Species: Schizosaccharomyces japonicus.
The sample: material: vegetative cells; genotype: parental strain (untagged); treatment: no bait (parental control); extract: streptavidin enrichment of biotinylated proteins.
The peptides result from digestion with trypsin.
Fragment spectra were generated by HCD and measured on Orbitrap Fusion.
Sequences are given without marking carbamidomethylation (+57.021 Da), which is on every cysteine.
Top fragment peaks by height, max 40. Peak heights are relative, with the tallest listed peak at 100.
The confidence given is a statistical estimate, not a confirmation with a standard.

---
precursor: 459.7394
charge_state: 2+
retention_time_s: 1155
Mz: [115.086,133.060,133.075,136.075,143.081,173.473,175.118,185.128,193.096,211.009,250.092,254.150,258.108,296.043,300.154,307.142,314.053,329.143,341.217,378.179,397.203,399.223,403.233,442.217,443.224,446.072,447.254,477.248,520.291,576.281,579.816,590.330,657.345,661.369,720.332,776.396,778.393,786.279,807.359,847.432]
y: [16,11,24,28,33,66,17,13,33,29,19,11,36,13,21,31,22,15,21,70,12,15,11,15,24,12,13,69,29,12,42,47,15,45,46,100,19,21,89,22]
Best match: AADALVACK, probability 0.99
Error: +0.2 ppm
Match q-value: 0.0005
Protein: Succinate-semialdehyde dehydrogenase (ssd1, B6K3V2)
Protein positions: 364-372
Species: Schizosaccharomyces japonicus
Observed mass: 917.464 Da
Residues the ladder does not order: C8-K9
Peak labels: 115.086 -> a2+; 143.081 -> b2+; 185.128 -> internal-AL; 258.108 -> b3+; 300.154 -> internal-DAL; 307.142 -> y2+; 329.143 -> b4+; 378.179 -> y3+; 399.223 -> internal-DALV; 477.248 -> y4+; 590.330 -> y5+; 661.369 -> y6+; 776.396 -> y7+; 847.432 -> y8+